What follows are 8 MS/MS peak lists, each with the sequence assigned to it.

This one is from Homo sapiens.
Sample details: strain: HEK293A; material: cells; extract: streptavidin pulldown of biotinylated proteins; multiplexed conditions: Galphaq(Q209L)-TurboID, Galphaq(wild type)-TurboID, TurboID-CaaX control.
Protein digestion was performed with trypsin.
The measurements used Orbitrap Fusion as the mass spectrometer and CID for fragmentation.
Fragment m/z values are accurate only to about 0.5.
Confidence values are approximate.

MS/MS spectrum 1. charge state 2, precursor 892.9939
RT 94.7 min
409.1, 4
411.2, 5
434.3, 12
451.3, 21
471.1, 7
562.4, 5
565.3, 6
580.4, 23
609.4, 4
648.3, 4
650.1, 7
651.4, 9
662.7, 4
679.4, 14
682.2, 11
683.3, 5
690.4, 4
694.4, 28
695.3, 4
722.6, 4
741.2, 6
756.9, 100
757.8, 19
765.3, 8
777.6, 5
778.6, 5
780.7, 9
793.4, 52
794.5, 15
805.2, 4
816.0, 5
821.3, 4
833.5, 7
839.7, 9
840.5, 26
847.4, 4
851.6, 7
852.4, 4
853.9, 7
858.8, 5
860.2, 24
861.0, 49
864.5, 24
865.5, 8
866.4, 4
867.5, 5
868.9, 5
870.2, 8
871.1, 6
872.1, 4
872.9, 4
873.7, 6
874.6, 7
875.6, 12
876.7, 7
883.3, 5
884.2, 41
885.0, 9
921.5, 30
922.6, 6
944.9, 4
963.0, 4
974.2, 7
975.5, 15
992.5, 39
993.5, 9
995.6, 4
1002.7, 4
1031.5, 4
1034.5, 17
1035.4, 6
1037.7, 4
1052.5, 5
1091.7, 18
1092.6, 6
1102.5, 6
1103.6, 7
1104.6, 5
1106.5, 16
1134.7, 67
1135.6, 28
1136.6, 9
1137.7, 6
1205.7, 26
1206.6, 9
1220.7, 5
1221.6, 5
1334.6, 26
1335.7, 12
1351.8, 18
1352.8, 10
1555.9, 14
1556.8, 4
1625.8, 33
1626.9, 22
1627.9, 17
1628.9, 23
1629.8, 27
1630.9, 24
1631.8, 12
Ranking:
* (tmtpro)-EMEVQANVEK(tmtpro), firm, 99%
Calculated monoisotopic mass: 1783.9635 Da
Matched peaks:
  434.3 b(1)
  451.3 y(1)
  562.4 y(2)-H2O
  565.3 b(2)
  580.4 y(2)
  679.4 y(3)
  694.4 b(3)
  695.3 b(3) iso1
  793.4 b(4) or y(4)
  864.5 y(5)
  865.5 y(5) iso1
  884.2 prec-H2O 2+
  921.5 b(5)
  922.6 b(5) iso1
  992.5 y(6) or b(6)
  1091.7 y(7)
  1092.6 y(7) iso1
  1106.5 b(7)
  1205.7 b(8)
  1206.6 b(8) iso1
  1220.7 y(8)
  1334.6 b(9)
  1335.7 b(9) iso1
  1351.8 y(9)
  1352.8 y(9) iso1

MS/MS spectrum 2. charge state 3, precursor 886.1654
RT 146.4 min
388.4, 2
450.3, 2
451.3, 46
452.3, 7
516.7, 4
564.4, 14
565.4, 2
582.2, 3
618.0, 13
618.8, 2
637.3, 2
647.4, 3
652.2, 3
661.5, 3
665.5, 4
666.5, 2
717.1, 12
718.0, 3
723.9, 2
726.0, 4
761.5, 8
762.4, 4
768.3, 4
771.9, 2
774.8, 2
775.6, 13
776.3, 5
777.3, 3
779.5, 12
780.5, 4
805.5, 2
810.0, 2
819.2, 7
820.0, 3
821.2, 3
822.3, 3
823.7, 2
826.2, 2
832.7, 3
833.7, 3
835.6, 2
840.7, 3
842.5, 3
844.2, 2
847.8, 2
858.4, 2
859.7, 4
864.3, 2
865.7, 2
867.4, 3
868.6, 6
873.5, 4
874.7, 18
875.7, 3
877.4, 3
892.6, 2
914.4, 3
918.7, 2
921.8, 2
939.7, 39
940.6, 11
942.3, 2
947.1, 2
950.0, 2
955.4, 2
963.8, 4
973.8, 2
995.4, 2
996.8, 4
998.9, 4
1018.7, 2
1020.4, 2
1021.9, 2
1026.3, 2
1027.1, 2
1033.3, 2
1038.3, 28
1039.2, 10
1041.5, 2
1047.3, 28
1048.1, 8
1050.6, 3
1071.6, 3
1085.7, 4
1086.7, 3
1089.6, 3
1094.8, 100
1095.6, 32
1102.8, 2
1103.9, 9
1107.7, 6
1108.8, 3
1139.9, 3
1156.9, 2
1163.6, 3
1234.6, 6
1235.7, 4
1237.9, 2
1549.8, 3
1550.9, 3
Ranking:
* (tmtpro)-TLDSVTELASEVSQLNTIK(tmtpro), firm, 99%
Calculated monoisotopic mass: 2655.4828 Da
Matched peaks:
  451.3 y(1)
  452.3 y(1) iso1
  564.4 y(2)
  565.4 y(2) iso1
  618.0 b(9) 2+
  665.5 y(3)
  666.5 y(3) iso1
  717.1 b(11)-H2O 2+
  761.5 y(4)-H2O
  762.4 y(4)-H2O iso1
  775.6 b(12) 2+
  779.5 y(4)
  780.5 y(4) iso1
  868.6 y(13) 2+
  892.6 y(5)
  939.7 b(15) 2+
  1038.3 b(17)-H2O 2+
  1047.3 b(17) 2+
  1050.6 b(7)
  1094.8 b(18)-H2O 2+
  1103.9 b(18) 2+
  1107.7 y(7)
  1108.8 y(7) iso1
  1163.6 b(8)
  1549.8 b(12)
  1550.9 b(12) iso1

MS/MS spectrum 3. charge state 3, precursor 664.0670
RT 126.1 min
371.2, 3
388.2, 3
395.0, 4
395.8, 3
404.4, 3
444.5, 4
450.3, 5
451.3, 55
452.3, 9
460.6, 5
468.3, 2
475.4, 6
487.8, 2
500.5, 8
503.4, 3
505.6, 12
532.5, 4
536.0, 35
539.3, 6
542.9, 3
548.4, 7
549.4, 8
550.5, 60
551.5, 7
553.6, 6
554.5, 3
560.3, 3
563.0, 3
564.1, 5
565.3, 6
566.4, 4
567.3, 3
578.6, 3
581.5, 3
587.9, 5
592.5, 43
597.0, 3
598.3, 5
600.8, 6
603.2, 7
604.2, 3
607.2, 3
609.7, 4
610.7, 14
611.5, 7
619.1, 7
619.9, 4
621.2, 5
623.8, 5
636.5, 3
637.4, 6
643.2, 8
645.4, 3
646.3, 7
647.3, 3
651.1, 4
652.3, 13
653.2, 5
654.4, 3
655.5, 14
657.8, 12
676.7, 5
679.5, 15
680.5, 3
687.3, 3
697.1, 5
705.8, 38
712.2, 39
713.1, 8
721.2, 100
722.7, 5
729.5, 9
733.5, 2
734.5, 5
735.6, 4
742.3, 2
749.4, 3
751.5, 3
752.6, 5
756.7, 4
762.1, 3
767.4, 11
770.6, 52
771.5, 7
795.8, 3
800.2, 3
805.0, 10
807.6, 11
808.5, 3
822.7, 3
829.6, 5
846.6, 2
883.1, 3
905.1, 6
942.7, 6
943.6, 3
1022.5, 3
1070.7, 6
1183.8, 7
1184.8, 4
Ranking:
* (tmtpro)-GIPEQIGALQEVK(tmtpro), firm, 99%
Calculated monoisotopic mass: 1989.1756 Da
Matched peaks:
  451.3 y(1)
  452.3 y(1) iso1
  475.4 b(2)
  500.5 b(7) 2+
  536.0 b(8) 2+
  550.5 y(2)
  551.5 y(2) iso1
  592.5 b(9) 2+
  679.5 y(3)
  680.5 y(3) iso1
  712.2 b(11)-H2O 2+
  721.2 b(11) 2+
  770.6 b(12) 2+
  807.6 y(4)
  808.5 y(4) iso1
  829.6 b(5)
  942.7 b(6)
  943.6 b(6) iso1
  1070.7 b(8)
  1183.8 b(9)
  1184.8 b(9) iso1

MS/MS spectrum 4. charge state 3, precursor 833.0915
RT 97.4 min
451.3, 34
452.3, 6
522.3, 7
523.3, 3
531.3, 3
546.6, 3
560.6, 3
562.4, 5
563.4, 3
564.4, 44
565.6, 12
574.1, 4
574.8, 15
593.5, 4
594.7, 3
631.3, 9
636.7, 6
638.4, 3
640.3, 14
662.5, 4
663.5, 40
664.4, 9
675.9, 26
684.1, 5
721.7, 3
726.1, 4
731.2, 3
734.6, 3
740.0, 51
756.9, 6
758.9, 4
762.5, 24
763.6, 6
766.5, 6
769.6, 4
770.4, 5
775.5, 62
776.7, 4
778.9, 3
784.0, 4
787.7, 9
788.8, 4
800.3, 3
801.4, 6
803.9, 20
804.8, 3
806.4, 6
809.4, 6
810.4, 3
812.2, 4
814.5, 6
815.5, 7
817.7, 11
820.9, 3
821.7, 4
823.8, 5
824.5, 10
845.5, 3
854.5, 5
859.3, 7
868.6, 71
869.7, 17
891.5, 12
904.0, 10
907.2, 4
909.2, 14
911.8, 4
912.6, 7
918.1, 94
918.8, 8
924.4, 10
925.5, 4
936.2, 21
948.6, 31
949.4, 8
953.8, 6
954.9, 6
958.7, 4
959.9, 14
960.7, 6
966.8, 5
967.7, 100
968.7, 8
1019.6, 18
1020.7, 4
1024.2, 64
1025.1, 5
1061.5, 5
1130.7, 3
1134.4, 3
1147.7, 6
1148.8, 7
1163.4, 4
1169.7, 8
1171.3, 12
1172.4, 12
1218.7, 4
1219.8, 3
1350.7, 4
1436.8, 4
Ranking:
* (tmtpro)-SGAC(cam)EDHSMAQAGEVVLK(tmtpro), firm, 99%
Calculated monoisotopic mass: 2496.2598 Da
Matched peaks:
  451.3 y(1)
  452.3 y(1) iso1
  564.4 y(2)
  565.6 y(2) iso1
  574.8 b(8) 2+
  631.3 b(9)-H2O 2+
  640.3 b(9) 2+
  663.5 y(3)
  664.4 y(3) iso1
  675.9 b(10) 2+ or y(10) 2+
  740.0 b(11) 2+
  762.5 y(4)
  763.6 y(4) iso1
  775.5 b(12) 2+
  787.7 y(12) 2+
  803.9 b(13) 2+
  809.4 b(5)
  810.4 b(5) iso1
  868.6 b(14) 2+
  891.5 y(5)
  909.2 b(15)-H2O 2+ or y(14) 2+
  918.1 b(15) 2+
  924.4 b(6)
  925.5 b(6) iso1
  948.6 y(6)
  967.7 b(16) 2+
  1019.6 y(7)
  1020.7 y(7) iso1
  1024.2 b(17) 2+
  1061.5 b(7)
  1147.7 y(8)
  1218.7 y(9)
  1219.8 y(9) iso1
  1350.7 b(10)
  1436.8 y(11)

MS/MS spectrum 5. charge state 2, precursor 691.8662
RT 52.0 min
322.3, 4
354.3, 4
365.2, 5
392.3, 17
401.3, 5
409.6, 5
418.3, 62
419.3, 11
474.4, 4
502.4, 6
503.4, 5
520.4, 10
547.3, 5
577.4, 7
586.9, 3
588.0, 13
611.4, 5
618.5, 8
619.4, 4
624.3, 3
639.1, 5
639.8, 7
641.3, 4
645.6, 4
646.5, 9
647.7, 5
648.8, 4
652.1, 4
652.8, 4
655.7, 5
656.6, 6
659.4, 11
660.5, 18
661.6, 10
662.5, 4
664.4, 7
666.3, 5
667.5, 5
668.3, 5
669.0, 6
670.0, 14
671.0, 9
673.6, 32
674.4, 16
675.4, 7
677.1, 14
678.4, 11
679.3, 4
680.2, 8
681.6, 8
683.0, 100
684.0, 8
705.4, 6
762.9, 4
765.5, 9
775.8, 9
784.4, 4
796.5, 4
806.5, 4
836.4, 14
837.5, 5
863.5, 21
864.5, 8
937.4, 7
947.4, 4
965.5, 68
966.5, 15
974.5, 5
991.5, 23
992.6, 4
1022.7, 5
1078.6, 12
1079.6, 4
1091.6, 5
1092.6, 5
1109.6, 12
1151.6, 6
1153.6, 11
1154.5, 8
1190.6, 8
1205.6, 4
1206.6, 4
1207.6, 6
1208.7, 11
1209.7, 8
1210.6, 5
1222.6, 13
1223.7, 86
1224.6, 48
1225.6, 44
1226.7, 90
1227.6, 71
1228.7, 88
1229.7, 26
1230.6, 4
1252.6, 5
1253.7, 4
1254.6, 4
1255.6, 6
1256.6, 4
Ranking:
* (tmtpro)-SQGTSAEGSVR, firm, 99%
Calculated monoisotopic mass: 1381.7122 Da
Matched peaks:
  392.3 b(1)
  401.3 y(4)-NH3
  418.3 y(4)
  419.3 y(4) iso1
  502.4 b(2)-H2O
  520.4 b(2)
  547.3 y(5)
  577.4 b(3)
  618.5 y(6)
  619.4 y(6) iso1
  660.5 b(4)-H2O
  678.4 b(4)
  679.3 b(4) iso1
  683.0 prec-H2O 2+
  705.4 y(7)
  765.5 b(5)
  806.5 y(8)
  836.4 b(6)
  837.5 b(6) iso1
  863.5 y(9)
  864.5 y(9) iso1
  947.4 b(7)-H2O
  965.5 b(7)
  966.5 b(7) iso1
  974.5 y(10)-NH3
  991.5 y(10)
  992.6 y(10) iso1
  1022.7 b(8)
  1091.6 b(9)-H2O
  1109.6 b(9)
  1190.6 b(10)-H2O
  1208.7 b(10)
  1209.7 b(10) iso1

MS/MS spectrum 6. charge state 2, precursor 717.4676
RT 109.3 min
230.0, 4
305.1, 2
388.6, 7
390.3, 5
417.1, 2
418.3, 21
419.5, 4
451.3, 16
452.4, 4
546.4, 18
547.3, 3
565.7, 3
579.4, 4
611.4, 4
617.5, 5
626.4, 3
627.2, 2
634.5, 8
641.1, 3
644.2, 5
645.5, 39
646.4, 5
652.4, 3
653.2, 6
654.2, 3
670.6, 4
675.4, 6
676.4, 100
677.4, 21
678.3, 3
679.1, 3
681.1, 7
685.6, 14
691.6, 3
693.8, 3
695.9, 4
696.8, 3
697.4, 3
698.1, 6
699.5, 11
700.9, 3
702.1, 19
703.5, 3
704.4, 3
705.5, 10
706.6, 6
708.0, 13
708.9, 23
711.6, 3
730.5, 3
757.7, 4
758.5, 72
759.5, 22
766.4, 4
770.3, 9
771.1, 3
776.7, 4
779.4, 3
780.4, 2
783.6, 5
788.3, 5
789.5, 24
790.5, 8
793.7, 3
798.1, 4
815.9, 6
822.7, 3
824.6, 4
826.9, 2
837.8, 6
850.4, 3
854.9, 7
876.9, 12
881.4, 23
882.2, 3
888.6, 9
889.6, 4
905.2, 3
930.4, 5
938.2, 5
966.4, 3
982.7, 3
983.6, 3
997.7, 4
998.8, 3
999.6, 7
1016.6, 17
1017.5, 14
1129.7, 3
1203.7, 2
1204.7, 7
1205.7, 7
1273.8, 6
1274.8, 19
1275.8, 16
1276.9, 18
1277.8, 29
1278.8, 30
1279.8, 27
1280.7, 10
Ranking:
* (tmtpro)-LQVLPQK(tmtpro), firm, 99%
Calculated monoisotopic mass: 1432.9263 Da
Matched peaks:
  390.3 a(1)
  418.3 b(1)
  419.5 b(1) iso1
  451.3 y(1)
  452.4 y(1) iso1
  546.4 b(2)
  547.3 b(2) iso1
  579.4 y(2)
  617.5 a(3)
  645.5 b(3)
  646.4 b(3) iso1
  676.4 y(3)
  677.4 y(3) iso1
  730.5 a(4)
  758.5 b(4)
  759.5 b(4) iso1
  789.5 y(4)
  790.5 y(4) iso1
  888.6 y(5)
  889.6 y(5) iso1
  983.6 b(6)
  999.6 y(6)-NH3
  1016.6 y(6)
  1017.5 y(6) iso1

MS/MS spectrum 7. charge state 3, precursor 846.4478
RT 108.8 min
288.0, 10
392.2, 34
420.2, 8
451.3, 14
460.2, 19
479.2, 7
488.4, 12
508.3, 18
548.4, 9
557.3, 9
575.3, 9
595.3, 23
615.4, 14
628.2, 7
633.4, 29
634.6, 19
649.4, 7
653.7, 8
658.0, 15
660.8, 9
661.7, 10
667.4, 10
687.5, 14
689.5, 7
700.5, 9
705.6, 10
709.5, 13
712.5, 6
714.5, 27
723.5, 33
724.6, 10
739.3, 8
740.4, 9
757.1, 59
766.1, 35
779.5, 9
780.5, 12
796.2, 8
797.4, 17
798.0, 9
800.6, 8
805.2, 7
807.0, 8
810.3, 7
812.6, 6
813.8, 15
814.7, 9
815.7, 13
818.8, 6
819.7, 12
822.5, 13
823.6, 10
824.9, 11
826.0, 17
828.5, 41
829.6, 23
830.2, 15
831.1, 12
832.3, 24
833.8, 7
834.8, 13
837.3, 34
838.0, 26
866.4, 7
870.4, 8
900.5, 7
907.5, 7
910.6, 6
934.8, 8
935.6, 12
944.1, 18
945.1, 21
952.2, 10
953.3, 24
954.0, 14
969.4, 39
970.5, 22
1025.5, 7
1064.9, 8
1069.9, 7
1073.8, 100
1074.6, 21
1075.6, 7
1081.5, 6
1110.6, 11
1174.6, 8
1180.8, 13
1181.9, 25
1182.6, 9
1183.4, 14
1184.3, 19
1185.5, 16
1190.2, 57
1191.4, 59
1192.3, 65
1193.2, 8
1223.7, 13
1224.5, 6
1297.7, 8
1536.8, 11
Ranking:
* (tmtpro)-SPGSPPGPELPIETALDDRER, good, 90%
Calculated monoisotopic mass: 2536.3094 Da
Matched peaks:
  392.2 b(1)
  460.2 y(3)
  488.4 y(8) 2+
  557.3 y(4)-H2O
  575.3 y(4)
  615.4 b(4)-H2O
  633.4 b(4)
  658.0 y(11) 2+
  660.8 b(11) 2+
  714.5 y(12) 2+
  866.4 b(7)-H2O
  953.3 y(17) 2+
  1073.8 y(20) 2+
  1110.6 b(9)
  1182.6 b(20) 2+
  1223.7 b(10)
  1224.5 b(10) iso1
  1297.7 y(11)-NH3

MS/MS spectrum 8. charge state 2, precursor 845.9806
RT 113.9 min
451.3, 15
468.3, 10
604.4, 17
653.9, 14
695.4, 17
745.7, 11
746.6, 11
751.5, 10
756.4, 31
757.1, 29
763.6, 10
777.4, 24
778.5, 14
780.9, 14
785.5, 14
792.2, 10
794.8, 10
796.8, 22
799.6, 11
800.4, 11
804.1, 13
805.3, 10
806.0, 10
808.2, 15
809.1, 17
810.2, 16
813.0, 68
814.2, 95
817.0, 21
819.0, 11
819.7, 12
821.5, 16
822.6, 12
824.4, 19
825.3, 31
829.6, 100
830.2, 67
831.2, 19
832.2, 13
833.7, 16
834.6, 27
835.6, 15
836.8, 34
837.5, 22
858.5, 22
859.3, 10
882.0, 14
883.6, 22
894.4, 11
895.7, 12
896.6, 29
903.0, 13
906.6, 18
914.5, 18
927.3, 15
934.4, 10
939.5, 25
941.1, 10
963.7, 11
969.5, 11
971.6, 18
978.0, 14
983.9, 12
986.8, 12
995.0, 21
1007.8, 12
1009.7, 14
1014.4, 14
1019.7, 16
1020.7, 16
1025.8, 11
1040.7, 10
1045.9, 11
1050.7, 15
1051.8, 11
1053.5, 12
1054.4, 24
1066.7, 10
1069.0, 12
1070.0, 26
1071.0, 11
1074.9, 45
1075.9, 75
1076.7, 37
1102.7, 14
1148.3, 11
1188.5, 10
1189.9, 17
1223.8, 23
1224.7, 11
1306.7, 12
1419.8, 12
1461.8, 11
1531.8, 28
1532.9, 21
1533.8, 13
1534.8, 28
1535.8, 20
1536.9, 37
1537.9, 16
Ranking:
* (tmtpro)-YGFIEGHVVIPR, good, 90%
Calculated monoisotopic mass: 1689.9527 Da
Matched peaks:
  468.3 b(1)
  777.4 y(7)
  778.5 y(7) iso1
  785.5 b(4)
  836.8 prec-H2O 2+
  896.6 b(5)-H2O
  906.6 y(8)
  914.5 b(5)
  971.6 b(6)
  1019.7 y(9)
  1223.8 y(11)
  1224.7 y(11) iso1
  1306.7 b(9)
  1419.8 b(10)